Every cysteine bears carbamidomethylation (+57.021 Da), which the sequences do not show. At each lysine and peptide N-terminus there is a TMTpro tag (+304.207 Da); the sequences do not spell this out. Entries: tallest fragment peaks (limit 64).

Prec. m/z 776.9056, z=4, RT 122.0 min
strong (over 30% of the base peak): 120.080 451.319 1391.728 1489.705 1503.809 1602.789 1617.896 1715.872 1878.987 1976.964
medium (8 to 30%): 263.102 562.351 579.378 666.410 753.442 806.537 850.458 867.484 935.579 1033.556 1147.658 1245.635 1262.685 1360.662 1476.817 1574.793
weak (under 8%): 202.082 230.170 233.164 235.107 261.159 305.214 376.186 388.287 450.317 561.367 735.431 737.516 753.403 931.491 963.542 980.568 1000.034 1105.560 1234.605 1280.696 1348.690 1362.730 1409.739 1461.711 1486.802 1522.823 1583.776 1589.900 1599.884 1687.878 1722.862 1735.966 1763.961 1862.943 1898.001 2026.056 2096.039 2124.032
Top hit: KS(ph)EPDDELLFDFLNSSQK
Posterior probability: 99%
Alternatives: none
Mods: phosphorylation on S2
Chemical formula: C117[13C]21H218N25[15N]6O46P
Calculated monoisotopic mass: 3103.5936 Da
Cleavages seen: 14 of 17
Source protein: Golgin subfamily A member 5 (Golga5, Q9QYE6)
Position in protein: 115-132
Species: Mus musculus
Neutral mass: 3103.593 Da
Order not shown by the fragments: S2-E3, P4-D5, D11-F12
Fragment assignments:
y1 451.319
y2 579.378
y3 666.410
y4 753.442
y5 867.484
y6 980.568
b1 737.516
b3 1033.556
b5 1245.635
b6 1360.662
b7 1489.705
b8 1602.789
b9 1715.872
b10 1862.943
y2-H2O 561.367
y2-NH3 562.351
y4-H2O 735.431
y5-NH3 850.458
y6-NH3 963.542
b2-H3PO4 806.537
b3-H3PO4 935.579
b5-H3PO4 1147.658
b6-H3PO4 1262.685
b7-H3PO4 1391.728
b9-H3PO4 1617.896
a7 1461.711
a8 1574.793
a9 1687.878
int(NS) 202.082
int(LF-CO) 233.164
int(FD-CO) 235.107
int(LF) 261.159
int(FD) 263.102
int(LFD) 376.186
imm F 120.080
cleaved tag 305.214

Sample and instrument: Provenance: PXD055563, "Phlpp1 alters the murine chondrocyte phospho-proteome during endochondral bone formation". The sample was taken from Mus musculus. Sample details: material: chondrocytes; extract: phosphopeptide enriched (Fe-NTA); fraction: 01. Cleaved with trypsin. Instrument: Orbitrap Fusion Lumos.